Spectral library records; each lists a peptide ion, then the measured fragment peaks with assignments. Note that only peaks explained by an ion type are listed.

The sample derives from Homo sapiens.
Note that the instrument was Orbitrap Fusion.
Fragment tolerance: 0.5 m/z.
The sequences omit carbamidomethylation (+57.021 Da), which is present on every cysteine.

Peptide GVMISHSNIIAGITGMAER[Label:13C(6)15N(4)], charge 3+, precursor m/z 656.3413
[157.11, 10] b_2
[167.05, 6] y_1-H2O
[185.09, 43] y_1
[288.09, 7] b_3
[296.10, 6] y_2-H2O
[313.20, 7] b_6²⁺
[367.17, 8] y_3-H2O
[385.17, 15] y_3
[516.27, 12] y_4
[573.22, 65] y_5
[574.29, 21] y_5 iso1
[607.27, 5] b_6-H2O
[625.27, 10] b_6
[674.28, 98] y_6
[675.29, 29] y_6 iso1
[712.39, 12] b_7
[787.39, 14] y_7
[788.32, 6] y_7 iso1
[808.41, 26] b_8-H2O
[809.39, 15] b_8-H2O iso1
[826.40, 52] b_8
[827.34, 26] b_8 iso1
[844.35, 76] y_8
[845.34, 31] y_8 iso1
[915.41, 100] y_9
[916.38, 48] y_9 iso1
[921.42, 8] b_9-H2O
[939.44, 80] b_9
[940.42, 38] b_9 iso1
[1028.45, 13] y_10
[1029.47, 9] y_10 iso1
[1052.51, 12] b_10
[1053.48, 9] b_10 iso1
[1123.54, 8] b_11
[1180.58, 19] b_12
[1181.54, 16] b_12 iso1
Probability: 0.99

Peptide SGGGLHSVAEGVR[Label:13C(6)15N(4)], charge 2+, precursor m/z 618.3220
[145.06, 7] b_2
[185.10, 37] y_1
[202.05, 32] b_3
[241.09, 7] b_4-H2O
[259.02, 26] b_4
[341.22, 25] y_3
[344.15, 19] a_5
[364.11, 8] y_7²⁺
[372.15, 9] b_5
[423.88, 34] y_8-H2O²⁺
[432.79, 63] y_8²⁺
[470.36, 9] y_4
[491.23, 13] b_6-H2O
[509.25, 22] b_6
[541.24, 34] y_5
[542.22, 14] y_5 iso1
[546.48, 24] y_11²⁺
[574.90, 13] y_12²⁺
[578.26, 11] b_7-H2O
[596.29, 11] b_7
[609.53, 42] precursor-H2O²⁺
[640.35, 35] y_6
[641.40, 11] y_6 iso1
[677.25, 8] b_8-H2O
[695.32, 7] b_8
[727.36, 100] y_7
[728.33, 37] y_7 iso1
[846.42, 8] y_8-H2O
[847.44, 15] y_8-NH3
[864.41, 62] y_8
[865.42, 25] y_8 iso1
[934.41, 27] b_11-H2O
[935.42, 12] b_11-H2O iso1
[977.46, 10] y_9
[1033.54, 7] b_12-H2O
Probability: 0.99

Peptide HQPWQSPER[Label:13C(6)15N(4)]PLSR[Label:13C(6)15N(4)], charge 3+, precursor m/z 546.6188
[159.04, 4] W immonium
[185.12, 7] y_1
[248.13, 4] b_2-H2O
[249.09, 20] b_2-NH3
[266.07, 15] b_2
[481.28, 4] y_8²⁺
[482.31, 6] y_4
[483.27, 2] y_4 iso1
[638.38, 9] y_10²⁺
[648.38, 2] y_5
[686.96, 100] y_11²⁺
[751.04, 8] y_12²⁺
Probability: 0.99

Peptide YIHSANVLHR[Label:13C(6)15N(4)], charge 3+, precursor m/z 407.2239
[136.10, 100] Y immonium
[167.08, 10] y_1-H2O
[185.12, 45] y_1
[249.14, 20] a_2
[251.15, 17] b_4²⁺
[259.12, 6] b_2-H2O
[304.15, 21] y_2-H2O
[322.21, 38] y_2
[396.21, 7] b_3-H2O
[414.15, 13] b_3
[415.24, 5] b_3 iso1
[435.24, 30] y_3
[436.19, 6] y_3 iso1
[472.22, 6] y_8²⁺
[517.33, 4] y_4-NH3
[534.32, 7] y_4
[572.20, 8] b_5
[648.29, 7] y_5
[686.32, 8] b_6
[719.37, 9] y_6
[806.38, 22] y_7
[807.35, 7] y_7 iso1
Probability: 0.99

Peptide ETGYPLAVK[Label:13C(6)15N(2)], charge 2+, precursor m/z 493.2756
[102.02, 6] a_1
[136.10, 100] Y immonium
[155.12, 15] y_1
[203.11, 7] a_2
[213.05, 7] b_2-H2O
[231.05, 3] b_2
[254.14, 10] y_2
[268.28, 11] y_5²⁺
[270.08, 3] b_3-H2O
[325.19, 18] y_3
[433.15, 3] b_4-H2O
[438.28, 7] y_4
[439.25, 1] y_4 iso1
[517.29, 2] y_5-H2O
[535.36, 72] y_5
[536.29, 17] y_5 iso1
[698.36, 4] y_6
[755.38, 13] y_7
[756.32, 4] y_7 iso1
[856.42, 2] y_8
[857.42, 1] y_8 iso1
Probability: 0.99